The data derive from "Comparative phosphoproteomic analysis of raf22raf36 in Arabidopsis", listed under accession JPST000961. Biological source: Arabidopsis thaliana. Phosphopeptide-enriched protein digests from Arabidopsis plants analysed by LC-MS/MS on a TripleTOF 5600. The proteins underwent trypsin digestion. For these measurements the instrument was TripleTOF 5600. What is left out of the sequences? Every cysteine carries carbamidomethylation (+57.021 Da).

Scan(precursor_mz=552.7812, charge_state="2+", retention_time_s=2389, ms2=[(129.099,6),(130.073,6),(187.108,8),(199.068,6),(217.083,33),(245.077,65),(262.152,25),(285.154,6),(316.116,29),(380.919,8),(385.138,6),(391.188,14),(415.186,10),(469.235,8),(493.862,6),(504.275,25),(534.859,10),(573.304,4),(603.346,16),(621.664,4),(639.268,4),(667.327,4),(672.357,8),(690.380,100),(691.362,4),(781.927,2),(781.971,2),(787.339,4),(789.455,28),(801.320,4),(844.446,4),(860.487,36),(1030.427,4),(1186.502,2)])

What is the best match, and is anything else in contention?
DEAVSVLESR - secure, 99%

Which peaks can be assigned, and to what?
VS internal 187.108, a2 217.083, b2 245.077, y2 262.152, b3 316.116, y3 391.188, b4 415.186, y4 504.275, y5 603.346, y6-H2O 672.357, y6 690.380, y7 789.455, y8 860.487

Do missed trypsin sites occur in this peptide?
Zero.

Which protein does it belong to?
Similarity to heat shock protein (Q9FND5), residues 1560 to 1569; the same sequence is also encoded elsewhere (other genes: 4).

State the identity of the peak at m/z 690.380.
For m/z 690.380, the assignment is y6: the last 6 residues (SVLESR), charge 1+.